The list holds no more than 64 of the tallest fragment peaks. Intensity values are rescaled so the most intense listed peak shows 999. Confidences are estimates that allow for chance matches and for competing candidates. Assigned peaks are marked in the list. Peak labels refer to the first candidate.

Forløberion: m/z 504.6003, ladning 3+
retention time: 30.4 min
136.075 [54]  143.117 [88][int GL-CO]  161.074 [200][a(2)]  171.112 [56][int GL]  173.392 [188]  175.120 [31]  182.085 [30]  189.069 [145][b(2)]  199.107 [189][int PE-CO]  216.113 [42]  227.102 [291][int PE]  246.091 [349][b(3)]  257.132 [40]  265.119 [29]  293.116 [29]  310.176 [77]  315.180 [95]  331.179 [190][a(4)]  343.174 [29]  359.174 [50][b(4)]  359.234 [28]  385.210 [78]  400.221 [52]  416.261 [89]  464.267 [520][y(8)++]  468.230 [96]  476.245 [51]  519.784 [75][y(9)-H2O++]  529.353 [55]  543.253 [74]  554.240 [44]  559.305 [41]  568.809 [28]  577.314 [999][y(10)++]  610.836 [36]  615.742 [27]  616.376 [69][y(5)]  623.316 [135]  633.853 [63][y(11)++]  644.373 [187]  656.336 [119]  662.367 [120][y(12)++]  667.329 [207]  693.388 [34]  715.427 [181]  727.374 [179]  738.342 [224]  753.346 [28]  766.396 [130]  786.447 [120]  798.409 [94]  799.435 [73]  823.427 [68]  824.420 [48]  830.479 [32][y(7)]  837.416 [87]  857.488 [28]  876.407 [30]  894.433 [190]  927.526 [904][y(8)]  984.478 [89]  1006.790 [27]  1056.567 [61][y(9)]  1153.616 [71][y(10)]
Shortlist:
#1 GMGLPEPDVEALRK - 99%
PTMs: none
Molecular formula: C65H110N18O21S
Explained intensity: 55%
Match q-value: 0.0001
Source protein: Branched-chain-amino-acid aminotransferase (ilvE1, A0A0D8FYM5)
Location: 58-71
Observed mass: 1510.779 Da
Order not fixed by the main ion series: G1-M2, D8-V9, E10-K14
Another precursor seems to contribute: GRVDDLAAADILQR, 3+, precursor 504.94. Ions: 175.12: y(1) | 416.26: y(3) | 543.25: b(5) | 644.37: y(5) | 656.34: b(6) | 727.37: b(7) | 786.45: y(7) | 798.41: b(8) | 857.49: y(8) | 984.48: b(10)

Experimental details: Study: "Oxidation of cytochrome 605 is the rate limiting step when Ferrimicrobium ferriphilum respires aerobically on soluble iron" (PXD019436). Species of origin: Ferrimicrobium acidiphilum DSM 19497. Recorded for this sample: run type: fraction series; strain: DSM 19497; material: cells; fraction: basic reverse phase fraction 08. Digestion protease: trypsin. For these measurements the instrument was Orbitrap Fusion and fragmentation was done by HCD.